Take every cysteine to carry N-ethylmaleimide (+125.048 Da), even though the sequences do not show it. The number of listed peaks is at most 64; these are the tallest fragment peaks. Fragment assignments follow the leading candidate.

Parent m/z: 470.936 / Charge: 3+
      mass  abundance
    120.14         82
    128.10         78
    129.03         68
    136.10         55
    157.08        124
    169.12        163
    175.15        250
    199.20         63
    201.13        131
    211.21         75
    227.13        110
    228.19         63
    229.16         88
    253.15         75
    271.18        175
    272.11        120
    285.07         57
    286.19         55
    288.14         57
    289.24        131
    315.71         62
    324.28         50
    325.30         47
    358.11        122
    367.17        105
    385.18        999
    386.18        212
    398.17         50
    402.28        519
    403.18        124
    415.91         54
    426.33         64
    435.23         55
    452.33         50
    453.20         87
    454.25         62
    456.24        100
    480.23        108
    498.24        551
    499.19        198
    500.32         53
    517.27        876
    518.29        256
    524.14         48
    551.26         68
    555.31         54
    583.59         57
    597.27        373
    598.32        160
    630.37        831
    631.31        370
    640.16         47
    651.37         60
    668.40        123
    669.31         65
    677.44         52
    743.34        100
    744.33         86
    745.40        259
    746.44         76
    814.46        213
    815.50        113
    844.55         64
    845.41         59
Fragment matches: 385.18 (b3), 517.27 (y4), 630.37 (y5), 498.24 (b4), 402.28 (y3), 597.27 (b5), 631.31 (y5+i), 518.29 (y4+i), 175.15 (y1), 814.46 (y7), 386.18 (b3+i), 499.19 (b4+i), 271.18 (b2), 598.32 (b5+i), 289.24 (y2), 157.08 (y1-18), 403.18 (y3+i), 668.40 (b6), 815.50 (y7+i), 480.23 (b4-18), 367.17 (b3-18), 743.34 (y6), 128.10 (a1), 253.15 (b2-18), 669.31 (b6+i), 315.71 (y5^2), 651.37 (b6-17)
Peptide: (ac)-LDNLVAILDINR
How sure: fairly high
Taxon: Homo sapiens
Observed mass: 1409.786 Da
Residues whose order the peaks leave open: L1-D2

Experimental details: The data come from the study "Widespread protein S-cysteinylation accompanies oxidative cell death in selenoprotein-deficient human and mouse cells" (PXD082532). Species listed for the study: Homo sapiens and Mus musculus. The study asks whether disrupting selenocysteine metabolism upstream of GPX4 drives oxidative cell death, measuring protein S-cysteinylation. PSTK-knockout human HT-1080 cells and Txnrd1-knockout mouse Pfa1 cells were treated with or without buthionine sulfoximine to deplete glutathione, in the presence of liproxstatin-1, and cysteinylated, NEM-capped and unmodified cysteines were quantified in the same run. Sample details: extract: in-gel tryptic digest. The proteins underwent trypsin digestion. Instrument: Orbitrap Fusion Lumos, HCD. MS2 resolution: low (0.5 m/z tolerance).